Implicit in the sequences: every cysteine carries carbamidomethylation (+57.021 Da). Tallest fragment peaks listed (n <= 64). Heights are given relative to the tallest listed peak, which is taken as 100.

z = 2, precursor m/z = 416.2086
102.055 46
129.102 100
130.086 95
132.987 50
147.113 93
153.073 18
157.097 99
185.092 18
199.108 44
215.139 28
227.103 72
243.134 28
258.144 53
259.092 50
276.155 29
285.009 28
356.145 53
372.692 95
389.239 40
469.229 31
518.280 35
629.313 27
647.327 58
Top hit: SPEELEK, probability 0.80; SPEEIEK, probability 0.20
I/L variants: identical fragment masses.
Observed mass: 830.403 Da
Assignments for the first candidate: 102.055 = immonium E | 129.102 = y(1)-18 | 130.086 = y(1)-17 | 147.113 = y(1) | 157.097 = a(2) | 185.092 = b(2) | 199.108 = int. PE-28 | 215.139 = int. EL-28 | 227.103 = int. PE | 243.134 = int. EL | 258.144 = y(2)-18 | 259.092 = int. EE | 276.155 = y(2) | 356.145 = int. PEE | 372.692 = y(6)(2+) | 389.239 = y(3) | 469.229 = int. PEEL | 518.280 = y(4) | 629.313 = y(5)-18 | 647.327 = y(5)

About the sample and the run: Organism of origin: Rattus norvegicus. The sample: method: nanoLC-MS/MS, data-dependent acquisition, label-free. Proteins were digested with trypsin.